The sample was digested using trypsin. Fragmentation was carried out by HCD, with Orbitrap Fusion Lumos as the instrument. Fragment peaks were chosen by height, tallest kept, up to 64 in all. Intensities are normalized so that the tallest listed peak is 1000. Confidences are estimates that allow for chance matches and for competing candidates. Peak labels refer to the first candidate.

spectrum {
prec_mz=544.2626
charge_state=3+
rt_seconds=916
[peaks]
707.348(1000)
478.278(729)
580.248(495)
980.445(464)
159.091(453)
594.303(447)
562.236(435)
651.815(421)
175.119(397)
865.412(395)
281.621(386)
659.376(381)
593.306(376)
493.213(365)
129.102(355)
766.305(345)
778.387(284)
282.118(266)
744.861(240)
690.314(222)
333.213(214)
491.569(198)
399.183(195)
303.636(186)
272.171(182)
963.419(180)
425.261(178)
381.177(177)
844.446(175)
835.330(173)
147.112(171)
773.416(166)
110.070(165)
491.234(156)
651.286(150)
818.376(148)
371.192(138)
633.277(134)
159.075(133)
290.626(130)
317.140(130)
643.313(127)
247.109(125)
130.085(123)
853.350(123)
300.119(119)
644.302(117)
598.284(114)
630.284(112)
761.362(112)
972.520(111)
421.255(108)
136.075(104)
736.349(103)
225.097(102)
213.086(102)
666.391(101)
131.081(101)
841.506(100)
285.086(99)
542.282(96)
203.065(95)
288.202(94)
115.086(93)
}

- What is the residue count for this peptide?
  The peptide has 14 residues.

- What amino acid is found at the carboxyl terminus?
  Arginine, R.

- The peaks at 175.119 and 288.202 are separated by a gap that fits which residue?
  Here the gap is 113.083, a match for leucine or isoleucine (L/I) with its residue mass of 113.084.

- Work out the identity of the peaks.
  110.070 H immonium, 115.086 a2, 159.091 W immonium, 175.119 y1, 288.202 y2, 425.261 y3, 542.282 y9-17^2, 594.303 y10^2, 643.313 y11-17^2, 651.815 y11^2, 659.376 y5, 736.349 y12-17^2, 744.861 y12^2, 773.416 y6, 844.446 y7, 972.520 y8

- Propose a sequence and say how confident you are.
  AAWDSQQANPHHLR, probable

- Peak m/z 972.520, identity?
  The peak at m/z 972.520 belongs to y8, i.e. the last 8 residues (QANPHHLR), charge 1+.

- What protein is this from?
  non-specific serine/threonine protein kinase (Csnk1g3, A0A494BAP2), residues 369 to 382.

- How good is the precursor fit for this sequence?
  Since the calculated m/z is 544.2660, the error works out to -6.2 ppm.

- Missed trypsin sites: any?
  Zero.